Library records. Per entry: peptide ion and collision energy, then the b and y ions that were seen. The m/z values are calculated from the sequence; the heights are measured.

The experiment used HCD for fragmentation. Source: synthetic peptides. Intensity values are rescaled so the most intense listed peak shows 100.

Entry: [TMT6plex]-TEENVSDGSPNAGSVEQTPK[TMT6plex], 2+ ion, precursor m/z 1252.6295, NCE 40
331.218 (rel. int. 11) [b1] 376.276 (rel. int. 18) [y1] 460.260 (rel. int. 16) [b2] 473.328 (rel. int. 100) [y2] 574.376 (rel. int. 18) [y3]
589.303 (rel. int. 23) [b3] 702.435 (rel. int. 11) [y4] 703.346 (rel. int. 44) [b4] 802.414 (rel. int. 24) [b5] 831.477 (rel. int. 11) [y5]
889.446 (rel. int. 11) [b6] 930.546 (rel. int. 5) [y6] 1004.473 (rel. int. 45) [b7] 1017.578 (rel. int. 4) [y7] 1061.495 (rel. int. 14) [b8]
1074.599 (rel. int. 6) [y8] 1145.636 (rel. int. 4) [y9] 1148.527 (rel. int. 31) [b9] 1356.732 (rel. int. 11) [y11] 1359.623 (rel. int. 7) [b11]
1430.660 (rel. int. 3) [b12] 1487.681 (rel. int. 3) [b13] 1500.786 (rel. int. 3) [y13] 1702.844 (rel. int. 2) [y15]

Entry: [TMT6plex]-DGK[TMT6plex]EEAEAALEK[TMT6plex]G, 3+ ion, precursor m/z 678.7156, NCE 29
345.197 (rel. int. 22) [b1] 433.297 (rel. int. 34) [y2] 444.763 (rel. int. 24) [b4^2] 509.293 (rel. int. 58) [y8^2] 544.803 (rel. int. 31) [b6^2]
562.340 (rel. int. 47) [y3] 609.324 (rel. int. 89) [b7^2] 644.843 (rel. int. 86) [b8^2] 675.424 (rel. int. 52) [y4] 680.361 (rel. int. 100) [b9^2]
736.904 (rel. int. 49) [b10^2] 746.461 (rel. int. 32) [y5] 801.425 (rel. int. 36) [b11^2] 817.498 (rel. int. 31) [y6] 845.475 (rel. int. 36) [y12^2]
946.541 (rel. int. 16) [y7] 1017.562 (rel. int. 14) [b5]

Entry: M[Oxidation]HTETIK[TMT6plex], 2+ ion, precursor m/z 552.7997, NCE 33
285.102 (rel. int. 100) [b2] 376.276 (rel. int. 38) [y1] 386.149 (rel. int. 13) [b3] 479.282 (rel. int. 27) [y6^2] 489.360 (rel. int. 17) [y2]
515.192 (rel. int. 8) [b4] 590.407 (rel. int. 39) [y3] 616.240 (rel. int. 9) [b5] 719.450 (rel. int. 54) [y4] 820.498 (rel. int. 97) [y5]

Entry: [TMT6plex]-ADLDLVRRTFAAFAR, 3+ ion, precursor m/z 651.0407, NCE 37
175.119 (rel. int. 86) [y1] 246.156 (rel. int. 7) [y2] 301.207 (rel. int. 12) [b1] 416.234 (rel. int. 56) [b2] 470.262 (rel. int. 21) [y8^2]
506.803 (rel. int. 8) [b7^2] 529.318 (rel. int. 6) [b3] 584.854 (rel. int. 8) [b8^2] 644.345 (rel. int. 96) [b4] 654.388 (rel. int. 100) [y11^2]
682.367 (rel. int. 9) [y6] 757.429 (rel. int. 15) [b5] 768.444 (rel. int. 36) [y13^2] 783.415 (rel. int. 17) [y7] 853.483 (rel. int. 15) [b13^2]
889.002 (rel. int. 36) [b14^2]

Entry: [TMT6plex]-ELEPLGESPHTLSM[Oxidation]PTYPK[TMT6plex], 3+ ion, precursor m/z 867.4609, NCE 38
359.213 (rel. int. 19) [b1] 376.276 (rel. int. 19) [y1] 417.750 (rel. int. 1) [y5^2] 472.297 (rel. int. 15) [b2] 473.328 (rel. int. 100) [y2]
601.339 (rel. int. 54) [b3] 636.392 (rel. int. 16) [y3] 659.846 (rel. int. 16) [b10^2] 698.392 (rel. int. 5) [b4] 710.379 (rel. int. 10) [y10^2]
737.440 (rel. int. 4) [y4] 758.905 (rel. int. 3) [y11^2] 766.912 (rel. int. 3) [b12^2] 802.421 (rel. int. 5) [y12^2] 810.428 (rel. int. 2) [b13^2]
811.476 (rel. int. 15) [b5] 834.492 (rel. int. 30) [y5] 868.498 (rel. int. 28) [b6] 981.528 (rel. int. 1) [y6] 997.540 (rel. int. 13) [b7]
1068.560 (rel. int. 3) [y7] 1084.572 (rel. int. 19) [b8] 1181.625 (rel. int. 1) [b9]

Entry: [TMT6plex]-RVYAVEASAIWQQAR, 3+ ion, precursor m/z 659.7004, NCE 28
175.119 (rel. int. 19) [y1] 193.639 (rel. int. 3) [b1^2] 243.174 (rel. int. 2) [b2^2] 246.156 (rel. int. 8) [y2] 324.705 (rel. int. 4) [b3^2]
344.680 (rel. int. 20) [y5^2] 360.224 (rel. int. 11) [b4^2] 374.215 (rel. int. 18) [y3] 386.271 (rel. int. 1) [b1] 401.222 (rel. int. 10) [y6^2]
409.758 (rel. int. 23) [b5^2] 436.741 (rel. int. 2) [y7^2] 474.279 (rel. int. 85) [b6^2] 480.257 (rel. int. 2) [y8^2] 502.273 (rel. int. 41) [y4]
509.798 (rel. int. 63) [b7^2] 515.775 (rel. int. 1) [y9^2] 553.314 (rel. int. 74) [b8^2] 588.832 (rel. int. 100) [b9^2] 629.831 (rel. int. 1) [y11^2]
645.374 (rel. int. 80) [b10^2] 688.353 (rel. int. 88) [y5] 719.440 (rel. int. 3) [b4] 738.414 (rel. int. 9) [b11^2] 801.437 (rel. int. 28) [y6]
802.443 (rel. int. 19) [b12^2] 818.509 (rel. int. 3) [b5] 866.473 (rel. int. 4) [b13^2] 872.474 (rel. int. 13) [y7] 901.991 (rel. int. 4) [b14^2]
959.506 (rel. int. 16) [y8] 1018.588 (rel. int. 3) [b7] 1030.543 (rel. int. 11) [y9] 1105.620 (rel. int. 2) [b8] 1159.585 (rel. int. 5) [y10]
1176.657 (rel. int. 6) [b9] 1289.741 (rel. int. 3) [b10]